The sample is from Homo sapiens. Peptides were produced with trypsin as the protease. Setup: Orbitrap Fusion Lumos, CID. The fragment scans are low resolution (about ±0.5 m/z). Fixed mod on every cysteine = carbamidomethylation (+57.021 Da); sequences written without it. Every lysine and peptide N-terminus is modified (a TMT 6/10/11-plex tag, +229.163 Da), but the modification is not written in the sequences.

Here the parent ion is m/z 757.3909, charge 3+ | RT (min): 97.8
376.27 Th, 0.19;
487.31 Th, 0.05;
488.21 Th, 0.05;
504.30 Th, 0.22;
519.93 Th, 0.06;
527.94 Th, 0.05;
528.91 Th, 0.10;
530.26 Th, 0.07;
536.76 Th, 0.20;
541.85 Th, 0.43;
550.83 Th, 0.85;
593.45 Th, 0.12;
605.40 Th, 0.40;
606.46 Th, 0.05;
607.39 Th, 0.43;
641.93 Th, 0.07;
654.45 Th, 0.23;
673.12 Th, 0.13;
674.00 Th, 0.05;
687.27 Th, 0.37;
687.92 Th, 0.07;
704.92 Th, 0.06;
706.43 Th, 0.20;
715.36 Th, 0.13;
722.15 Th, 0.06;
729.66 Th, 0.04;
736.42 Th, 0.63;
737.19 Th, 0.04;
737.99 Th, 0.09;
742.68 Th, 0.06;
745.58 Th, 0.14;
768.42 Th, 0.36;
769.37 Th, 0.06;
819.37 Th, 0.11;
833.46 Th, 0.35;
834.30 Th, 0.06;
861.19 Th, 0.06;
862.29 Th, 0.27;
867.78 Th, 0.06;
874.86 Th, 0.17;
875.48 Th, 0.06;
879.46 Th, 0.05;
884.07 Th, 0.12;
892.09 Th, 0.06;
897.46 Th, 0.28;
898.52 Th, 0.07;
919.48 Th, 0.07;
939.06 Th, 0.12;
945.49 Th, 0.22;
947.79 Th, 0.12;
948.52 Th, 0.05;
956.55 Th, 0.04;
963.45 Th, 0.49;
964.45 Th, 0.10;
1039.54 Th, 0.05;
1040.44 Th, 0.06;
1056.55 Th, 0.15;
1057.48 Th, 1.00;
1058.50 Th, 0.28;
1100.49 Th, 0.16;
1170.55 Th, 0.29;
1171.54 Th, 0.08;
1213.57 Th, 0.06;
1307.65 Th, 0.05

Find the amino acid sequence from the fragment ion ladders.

The neutral mass of the precursor (m/z 757.3909, 3+) is 2269.151 Da.

y series, C-terminal end first, starting from the mass of water plus a proton (19.018):
y1 376.27: +357.25 = K(+229.16)
y2 504.30: +128.03 = Q
y3 605.40: +101.10 = T
y4 768.42: +163.02 = Y
y5 897.46: +129.04 = E
y6 1057.48: +160.02 = C(+57.02)
y7 1170.55: +113.07 = L/I
y8 1307.65: +137.10 = H
Last y ion to whole peptide (MH+): 962.51 = a gap of unknown composition

The b-ion series, read from the N-terminus, with a start of 1.007 (one proton):
b? 715.36: +714.35 = a gap, perhaps K(+229.16) + Q, after taking off the terminal +229.16
b? 862.29: +146.93 = F
b? 963.45: +101.16 = T
b? 1100.49: +137.04 = H
b? 1213.57: +113.08 = L/I

Together the steps give (714.35 Da)FTHLCEYTQK, with each open stretch written as its mass. L stands for leucine or isoleucine, which have the same mass.

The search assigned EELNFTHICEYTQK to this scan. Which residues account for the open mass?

The gap of 714.35 is [TMT6plex]-EELN, calculated 714.375.
The whole peptide comes to 2269.145 Da, against 2269.151 measured.

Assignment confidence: very strong
Ions assigned: 376.27 [y1], 487.31 [y2-NH3], 504.30 [y2], 541.85 [b7-H2O²⁺], 550.83 [b7²⁺], 605.40 [y3], 606.46 [y3+i], 607.39 [b8²⁺], 654.45 [y8²⁺], 687.27 [b9²⁺], 704.92 [y9²⁺], 715.36 [b4], 768.42 [y4], 833.46 [b11²⁺], 862.29 [b5], 874.86 [b12-H2O²⁺], 879.46 [y5-H2O], 884.07 [b12²⁺], 892.09 [y12²⁺], 897.46 [y5], 898.52 [y5+i], 939.06 [b13-H2O²⁺], 945.49 [b6-H2O], 956.55 [y13²⁺], 963.45 [b6], 964.45 [b6+i], 1039.54 [y6-H2O], 1040.44 [y6-NH3], 1057.48 [y6], 1058.50 [y6+i], 1100.49 [b7], 1170.55 [y7], 1171.54 [y7+i], 1213.57 [b8], 1307.65 [y8]